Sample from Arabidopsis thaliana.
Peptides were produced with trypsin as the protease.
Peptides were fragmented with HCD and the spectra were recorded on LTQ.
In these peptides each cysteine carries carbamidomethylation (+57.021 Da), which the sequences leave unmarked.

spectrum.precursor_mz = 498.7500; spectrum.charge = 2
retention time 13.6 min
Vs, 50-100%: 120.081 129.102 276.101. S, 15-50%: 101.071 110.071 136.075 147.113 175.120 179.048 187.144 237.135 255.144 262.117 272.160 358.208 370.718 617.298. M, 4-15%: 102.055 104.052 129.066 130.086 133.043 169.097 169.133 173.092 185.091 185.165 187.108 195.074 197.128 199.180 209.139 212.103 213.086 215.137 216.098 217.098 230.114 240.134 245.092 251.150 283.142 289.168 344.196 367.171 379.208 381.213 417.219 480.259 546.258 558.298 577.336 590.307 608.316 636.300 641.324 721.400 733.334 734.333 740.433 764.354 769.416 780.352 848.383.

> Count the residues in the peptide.
8 residues long.

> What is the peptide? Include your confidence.
1. IQHTQLPC - 0.98

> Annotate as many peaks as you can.
m/z 101.071: immonium Q
m/z 110.071: immonium H
m/z 133.043: immonium C(cam)
m/z 179.048: y1
m/z 276.101: y2
m/z 367.171: internal QHT
m/z 379.208: b3
m/z 480.259: b4
m/z 590.307: b5-H2O
m/z 608.316: b5
m/z 721.400: b6

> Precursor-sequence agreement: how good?
Error -0.4 ppm vs. calculated m/z 498.7502.

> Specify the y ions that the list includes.
y1 and y2.

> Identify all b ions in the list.
b3, b4, b5 and b6.

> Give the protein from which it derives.
Protein argonaute 1 (AGO1, O04379), residues 473 to 480 (not unique: other genes encoding it, 2).